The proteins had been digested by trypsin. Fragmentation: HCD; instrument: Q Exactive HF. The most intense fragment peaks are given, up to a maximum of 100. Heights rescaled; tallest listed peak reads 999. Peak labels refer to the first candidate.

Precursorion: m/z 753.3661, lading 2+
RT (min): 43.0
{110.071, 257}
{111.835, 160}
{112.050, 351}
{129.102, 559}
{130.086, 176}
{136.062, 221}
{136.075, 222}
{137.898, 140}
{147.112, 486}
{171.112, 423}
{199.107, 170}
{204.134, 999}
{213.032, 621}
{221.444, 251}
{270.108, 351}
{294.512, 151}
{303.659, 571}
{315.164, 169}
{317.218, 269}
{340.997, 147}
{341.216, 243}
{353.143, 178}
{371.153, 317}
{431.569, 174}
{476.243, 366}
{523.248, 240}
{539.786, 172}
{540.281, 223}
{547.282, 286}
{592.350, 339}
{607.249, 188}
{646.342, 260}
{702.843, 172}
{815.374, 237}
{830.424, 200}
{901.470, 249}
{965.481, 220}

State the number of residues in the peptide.
16 amino acid residues.

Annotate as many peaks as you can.
129.10 y1-H2O; 130.09 y1-NH3; 147.11 y1; 171.11 a2; 199.11 b2; 204.13 y2; 270.11 int. PGD; 315.16 y3-NH3; 353.14 b4-H2O; 371.15 b4; 476.24 y5; 523.25 b6-H2O; 539.79 y11^2; 547.28 y6; 646.34 y7; 702.84 y15^2; 901.47 y10-CH4SO; 965.48 y10

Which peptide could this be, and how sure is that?
TPGDGLATM[+15.9949]VAGSQGK
Confidence: 0.99
Other contenders: none close

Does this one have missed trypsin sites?
None present.

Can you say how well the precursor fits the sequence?
Expected m/z 753.3669; deviation -1.0 ppm.

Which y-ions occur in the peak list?
y1, y2, y5, y6, y7, y10, y11 and y15.